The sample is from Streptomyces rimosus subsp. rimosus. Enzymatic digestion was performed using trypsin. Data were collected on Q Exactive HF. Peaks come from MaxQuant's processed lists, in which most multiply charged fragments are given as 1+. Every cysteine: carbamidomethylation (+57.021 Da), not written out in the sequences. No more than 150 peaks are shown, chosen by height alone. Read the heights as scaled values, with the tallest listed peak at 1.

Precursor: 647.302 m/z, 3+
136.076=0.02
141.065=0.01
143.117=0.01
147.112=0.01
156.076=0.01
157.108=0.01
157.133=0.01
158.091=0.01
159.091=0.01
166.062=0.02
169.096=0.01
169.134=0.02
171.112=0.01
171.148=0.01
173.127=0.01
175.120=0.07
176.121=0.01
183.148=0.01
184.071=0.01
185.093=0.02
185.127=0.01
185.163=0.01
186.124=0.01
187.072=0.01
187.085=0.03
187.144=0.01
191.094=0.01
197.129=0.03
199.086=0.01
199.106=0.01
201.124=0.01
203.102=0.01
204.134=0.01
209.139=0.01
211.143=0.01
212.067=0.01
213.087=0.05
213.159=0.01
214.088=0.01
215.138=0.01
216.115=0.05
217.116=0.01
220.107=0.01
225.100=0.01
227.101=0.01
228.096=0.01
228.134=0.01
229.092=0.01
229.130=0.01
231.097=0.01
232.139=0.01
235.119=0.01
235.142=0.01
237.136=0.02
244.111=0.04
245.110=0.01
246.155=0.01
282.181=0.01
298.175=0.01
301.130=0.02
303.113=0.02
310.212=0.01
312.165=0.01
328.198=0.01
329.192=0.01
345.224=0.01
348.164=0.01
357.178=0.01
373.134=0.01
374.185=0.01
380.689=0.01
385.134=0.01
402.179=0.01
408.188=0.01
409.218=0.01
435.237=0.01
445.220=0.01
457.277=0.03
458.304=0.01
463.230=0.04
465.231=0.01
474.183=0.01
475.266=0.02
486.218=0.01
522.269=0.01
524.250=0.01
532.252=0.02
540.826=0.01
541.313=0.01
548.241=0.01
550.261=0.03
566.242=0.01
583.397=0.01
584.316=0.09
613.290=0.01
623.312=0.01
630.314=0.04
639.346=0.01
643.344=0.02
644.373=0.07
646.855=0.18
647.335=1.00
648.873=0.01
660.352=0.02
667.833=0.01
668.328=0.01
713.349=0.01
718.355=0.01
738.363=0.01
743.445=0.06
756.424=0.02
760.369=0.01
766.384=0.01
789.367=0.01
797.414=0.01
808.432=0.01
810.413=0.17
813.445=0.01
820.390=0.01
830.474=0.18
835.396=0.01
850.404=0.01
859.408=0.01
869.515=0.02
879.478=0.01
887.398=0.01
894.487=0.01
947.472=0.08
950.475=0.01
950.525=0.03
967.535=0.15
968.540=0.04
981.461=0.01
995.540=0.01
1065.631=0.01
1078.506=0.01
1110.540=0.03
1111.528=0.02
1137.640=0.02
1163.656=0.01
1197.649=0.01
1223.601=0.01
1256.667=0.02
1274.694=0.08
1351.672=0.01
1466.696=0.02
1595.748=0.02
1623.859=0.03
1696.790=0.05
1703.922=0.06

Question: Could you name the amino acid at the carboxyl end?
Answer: Arginine (R)

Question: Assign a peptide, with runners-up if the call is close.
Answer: {"GWTEDQIYHPEPGTPGR": "secure, 99%"}

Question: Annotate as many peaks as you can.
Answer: 136.076 imm(Y); 157.108 y1-H2O; 158.091 y1-NH3; 159.091 imm(W); 175.120 y1; 176.121 y1 M+1; 216.115 a2; 217.116 a2 M+1; 232.139 y2; 244.111 b2; 312.165 y3-NH3; 329.192 y3; 357.178 y7++; 373.134 internal-EDQ; 465.231 y9-H2O++; 474.183 internal-TEDQ; 486.218 internal-EDQI; 584.316 y6; 667.833 y12-NH3++; 668.328 y12-NH3++ M+1; 713.349 y7; 789.367 y14-H2O++; 810.413 y8; 947.472 y9; 1110.540 y10; 1223.601 y11; 1351.672 y12; 1466.696 y13; 1595.748 y14; 1696.790 y15